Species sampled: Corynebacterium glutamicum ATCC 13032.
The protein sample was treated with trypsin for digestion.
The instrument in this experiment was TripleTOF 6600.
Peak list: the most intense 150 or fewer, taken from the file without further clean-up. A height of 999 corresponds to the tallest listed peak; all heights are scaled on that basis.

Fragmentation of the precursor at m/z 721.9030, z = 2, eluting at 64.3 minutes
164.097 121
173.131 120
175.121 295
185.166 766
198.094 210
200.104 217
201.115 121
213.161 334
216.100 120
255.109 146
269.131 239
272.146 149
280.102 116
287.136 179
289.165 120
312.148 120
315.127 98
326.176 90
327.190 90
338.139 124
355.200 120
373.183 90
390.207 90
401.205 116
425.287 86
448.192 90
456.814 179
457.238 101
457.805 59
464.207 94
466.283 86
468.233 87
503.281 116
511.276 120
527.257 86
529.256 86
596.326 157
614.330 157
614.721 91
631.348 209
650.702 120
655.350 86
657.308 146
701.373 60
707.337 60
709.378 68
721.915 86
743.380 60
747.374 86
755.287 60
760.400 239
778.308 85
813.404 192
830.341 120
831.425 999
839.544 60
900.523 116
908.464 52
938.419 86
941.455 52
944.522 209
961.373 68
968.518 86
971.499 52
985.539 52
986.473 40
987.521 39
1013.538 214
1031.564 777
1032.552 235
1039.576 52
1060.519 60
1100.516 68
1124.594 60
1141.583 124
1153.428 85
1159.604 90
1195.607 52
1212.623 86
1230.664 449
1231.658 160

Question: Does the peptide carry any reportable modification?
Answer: No, none.

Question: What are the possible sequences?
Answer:
1. LVAQSIAEQLTNR | 0.99

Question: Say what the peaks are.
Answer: y(1)+ (175.121) | y(2)+ (289.165) | y(3)+ (390.207) | y(5)+ (631.348) | y(6)+ (760.400) | y(7)+ (831.425) | y(8)+ (944.522) | y(9)+ (1031.564) | y(10)+ (1159.604) | y(11)+ (1230.664) | b(2)+ (213.161) | y(3)-NH3+ (373.183) | y(5)-NH3+ (614.330) | y(6)-NH3+ (743.380) | y(9)-H2O+ (1013.538) | y(10)-H2O+ (1141.583) | y(11)-H2O+ (1212.623) | a(2)+ (185.166) | internal AQ (200.104) | internal QS (216.100) | internal AQS (287.136) | internal SIAE (401.205) | y(11)+ isotope (1231.658)

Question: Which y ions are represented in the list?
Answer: y1, y2, y3, y5, y6, y7, y8, y9, y10 and y11.

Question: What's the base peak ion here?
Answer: Identity of m/z 831.425: y(7)+ - the last 7 residues (AEQLTNR), charge 1+.